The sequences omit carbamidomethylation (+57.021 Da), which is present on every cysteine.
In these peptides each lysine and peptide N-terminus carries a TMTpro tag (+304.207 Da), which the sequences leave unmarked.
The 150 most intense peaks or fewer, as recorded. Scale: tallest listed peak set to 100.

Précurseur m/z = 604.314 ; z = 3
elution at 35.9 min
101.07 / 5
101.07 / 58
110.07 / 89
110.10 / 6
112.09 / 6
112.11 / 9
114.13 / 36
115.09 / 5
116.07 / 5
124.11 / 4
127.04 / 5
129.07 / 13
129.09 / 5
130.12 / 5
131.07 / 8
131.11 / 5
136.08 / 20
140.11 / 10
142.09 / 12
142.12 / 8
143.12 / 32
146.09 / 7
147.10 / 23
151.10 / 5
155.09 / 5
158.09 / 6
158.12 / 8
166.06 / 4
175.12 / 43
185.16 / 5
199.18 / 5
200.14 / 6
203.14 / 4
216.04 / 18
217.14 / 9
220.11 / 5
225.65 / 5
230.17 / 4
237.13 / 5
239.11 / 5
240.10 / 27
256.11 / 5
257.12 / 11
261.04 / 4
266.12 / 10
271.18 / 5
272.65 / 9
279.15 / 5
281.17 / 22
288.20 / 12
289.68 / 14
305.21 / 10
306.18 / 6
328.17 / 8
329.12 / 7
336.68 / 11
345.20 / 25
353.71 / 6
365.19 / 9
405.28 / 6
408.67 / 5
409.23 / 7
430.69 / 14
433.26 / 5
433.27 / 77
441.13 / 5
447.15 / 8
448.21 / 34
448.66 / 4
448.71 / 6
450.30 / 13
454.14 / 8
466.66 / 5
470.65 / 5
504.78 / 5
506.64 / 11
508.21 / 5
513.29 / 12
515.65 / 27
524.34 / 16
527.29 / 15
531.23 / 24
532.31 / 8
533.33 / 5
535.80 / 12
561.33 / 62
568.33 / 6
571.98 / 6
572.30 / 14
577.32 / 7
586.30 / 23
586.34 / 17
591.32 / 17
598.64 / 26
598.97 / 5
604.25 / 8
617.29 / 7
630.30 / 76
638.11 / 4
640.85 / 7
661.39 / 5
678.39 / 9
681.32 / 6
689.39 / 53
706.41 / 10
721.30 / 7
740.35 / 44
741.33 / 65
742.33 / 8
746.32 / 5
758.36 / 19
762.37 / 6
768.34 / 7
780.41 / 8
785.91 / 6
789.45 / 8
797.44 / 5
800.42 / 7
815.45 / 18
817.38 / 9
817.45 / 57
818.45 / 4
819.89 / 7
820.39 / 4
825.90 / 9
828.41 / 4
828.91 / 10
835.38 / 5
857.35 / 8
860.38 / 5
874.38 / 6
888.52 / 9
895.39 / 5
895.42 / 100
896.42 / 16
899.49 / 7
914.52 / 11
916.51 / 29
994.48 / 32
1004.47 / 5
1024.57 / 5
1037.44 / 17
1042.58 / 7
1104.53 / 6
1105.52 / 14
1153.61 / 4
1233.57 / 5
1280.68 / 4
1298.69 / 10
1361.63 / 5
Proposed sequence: QQQQVHQVY(ph)IR (confidence 99%)
Mods: phosphorylation on Y9
Molecular formula: C70[13C]7H125N22[15N]2O24P
Matched intensity: 54%
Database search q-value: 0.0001
Protein's organism: Homo sapiens
Peak annotations:
101.07,imm. Q
110.07,imm. H
112.09,imm. R-NH3
136.08,imm. Y
158.09,y1-NH3
175.12,y1
216.04,imm. Y(ph)
237.13,int VH
257.12,int QQ
266.12,int HQ
271.18,y2-NH3
288.20,y2
305.21,tag ion
365.19,int QVH
405.28,a1
433.27,b1
448.21,y6++
448.71,y6++ iso1
527.29,b6++
531.23,y3
533.33,a2
561.33,b2
591.32,b7++
598.64,parent-NH3+++
598.97,parent-NH3+++ iso1
617.29,y9-NH3++
630.30,y4
640.85,b8++
661.39,a3
681.32,y10-NH3++
689.39,b3
741.33,y5-NH3
742.33,y5-NH3 iso1
758.36,y5
762.37,b9++
789.45,a4
800.42,b4-NH3
817.45,b4
818.45,b4 iso1
888.52,a5
895.42,y6
896.42,y6 iso1
899.49,b5-NH3
916.51,b5
994.48,y7
1105.52,y8-NH3
1233.57,y9-NH3
1361.63,y10-NH3

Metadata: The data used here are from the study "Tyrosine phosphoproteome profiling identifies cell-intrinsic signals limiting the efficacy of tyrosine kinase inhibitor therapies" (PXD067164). The sample derives from Homo sapiens. The protein sample was treated with trypsin for digestion. Fragmentation by HCD; spectra measured on Orbitrap Exploris 480.